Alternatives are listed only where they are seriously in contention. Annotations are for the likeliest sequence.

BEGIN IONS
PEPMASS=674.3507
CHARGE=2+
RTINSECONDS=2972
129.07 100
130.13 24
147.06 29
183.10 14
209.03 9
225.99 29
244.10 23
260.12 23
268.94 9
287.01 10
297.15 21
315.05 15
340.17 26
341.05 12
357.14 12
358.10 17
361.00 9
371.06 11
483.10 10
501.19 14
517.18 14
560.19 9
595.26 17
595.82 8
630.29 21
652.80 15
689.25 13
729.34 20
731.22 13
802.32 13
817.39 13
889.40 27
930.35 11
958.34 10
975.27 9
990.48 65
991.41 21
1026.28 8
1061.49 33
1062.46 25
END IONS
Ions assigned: 147.06 y1 | 260.12 y2 | 501.19 y4 | 630.29 y5 | 729.34 y6 | 889.40 y7 | 990.48 y8 | 1061.49 y9 | 595.26 y10(2+) | 287.01 b2 | 358.10 b3 | 975.27 b8 | 129.07 y1-H2O | 340.17 b3-H2O | 958.34 b8-NH3 | 991.41 y8 isotope | 1062.46 y9 isotope
What it could be:
1. (+43.01)-DKATC(+57.02)VEQILK, fairly confident
Modifications: carbamylation on the N-terminus and carbamidomethylation on C5
Formula: C56H98N16O20S
Calculated mass: 1346.6864 Da
Error: +0.3 ppm
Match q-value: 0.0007

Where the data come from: Digestion was done with trypsin. Fragmented by HCD. MS2 resolution: low (0.5 m/z tolerance).